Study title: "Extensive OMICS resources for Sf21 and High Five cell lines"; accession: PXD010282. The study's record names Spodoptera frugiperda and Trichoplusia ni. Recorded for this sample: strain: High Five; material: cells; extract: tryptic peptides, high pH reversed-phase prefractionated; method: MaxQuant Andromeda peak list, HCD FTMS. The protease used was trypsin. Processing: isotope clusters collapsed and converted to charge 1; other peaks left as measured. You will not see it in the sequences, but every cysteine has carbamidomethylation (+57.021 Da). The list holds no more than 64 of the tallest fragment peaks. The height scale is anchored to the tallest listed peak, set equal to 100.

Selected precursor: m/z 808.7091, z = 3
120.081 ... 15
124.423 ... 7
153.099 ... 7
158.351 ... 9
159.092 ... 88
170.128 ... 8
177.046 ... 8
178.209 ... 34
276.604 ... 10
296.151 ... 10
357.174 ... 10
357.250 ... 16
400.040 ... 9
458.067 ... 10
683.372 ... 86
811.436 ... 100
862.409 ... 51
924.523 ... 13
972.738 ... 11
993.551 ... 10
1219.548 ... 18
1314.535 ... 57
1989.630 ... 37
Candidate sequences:
1. TCHENISDLDEWLGAPDNPLK - 0.90
Elemental formula: C104H158N28O37S; Precursor error: -0.4 ppm; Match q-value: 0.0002; From protein: Atlastin-like (LOC113504945, A0A7E5WSI4); Protein positions: 73-93; Organism: Trichoplusia ni; Observed mass: 2423.105 Da
Assignments: 357.250 -> y3, 683.372 -> y6, 811.436 -> y8, 924.523 -> y9, 1314.535 -> b11, 159.092 -> imm. W